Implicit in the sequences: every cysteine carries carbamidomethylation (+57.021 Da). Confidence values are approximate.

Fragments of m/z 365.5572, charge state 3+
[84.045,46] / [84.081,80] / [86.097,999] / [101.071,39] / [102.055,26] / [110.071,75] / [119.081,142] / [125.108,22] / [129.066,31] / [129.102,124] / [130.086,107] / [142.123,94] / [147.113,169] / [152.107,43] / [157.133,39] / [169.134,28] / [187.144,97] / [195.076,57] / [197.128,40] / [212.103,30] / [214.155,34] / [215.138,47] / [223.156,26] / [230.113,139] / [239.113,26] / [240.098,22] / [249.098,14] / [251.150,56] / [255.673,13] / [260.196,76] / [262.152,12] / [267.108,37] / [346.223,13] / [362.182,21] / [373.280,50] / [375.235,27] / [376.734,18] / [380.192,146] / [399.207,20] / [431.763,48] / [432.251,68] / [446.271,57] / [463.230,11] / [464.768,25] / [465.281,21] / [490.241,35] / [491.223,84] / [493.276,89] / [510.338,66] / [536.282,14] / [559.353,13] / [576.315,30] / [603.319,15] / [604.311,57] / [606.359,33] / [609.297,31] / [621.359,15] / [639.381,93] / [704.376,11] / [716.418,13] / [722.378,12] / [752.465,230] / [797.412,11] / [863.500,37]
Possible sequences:
  LTQLEHILK	99%
Modifications: none
Molecular formula: C50H87N13O14
Error: +0.2 ppm
Backbone bonds with an ion: 7 of 8
From protein: DNA topoisomerase 2 (SMACR_01010, A0A8S8ZW60)
Observed mass: 1093.650 Da
Stretches of unproven order: L1-T2
Fragment ions:
84.045	imm E-18
84.081	imm K-17
86.097	imm L/I
101.071	imm Q
102.055	imm E
110.071	imm H
129.102	y1-18
130.086	y1-17
147.113	y1
187.144	y3^2+
197.128	b2-18
212.103	internal TQ-18
215.138	b2
223.156	internal HI-28
230.113	internal TQ
239.113	internal EH-28
249.098	internal EH-18
251.150	internal HI
255.673	y4^2+
260.196	y2
267.108	internal EH
362.182	internal LEH-18
373.280	y3
376.734	y6^2+
380.192	internal LEH
431.763	y7-18^2+
432.251	y7-17^2+
493.276	internal LEHI
510.338	y4
639.381	y5
704.376	b6-18
722.378	b6
752.465	y6
863.500	y7-17

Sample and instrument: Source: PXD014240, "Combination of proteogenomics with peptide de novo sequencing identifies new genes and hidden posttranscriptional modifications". Sample source (organism): Sordaria macrospora. Conditions of this sample: strain: R19027 (wild type); genotype: wild type; genome: PRJNA391581; material: mycelium; time: 7 days; medium: BMM liquid medium; method: trypsin digestion, pH 8. Protein cleavage by trypsin.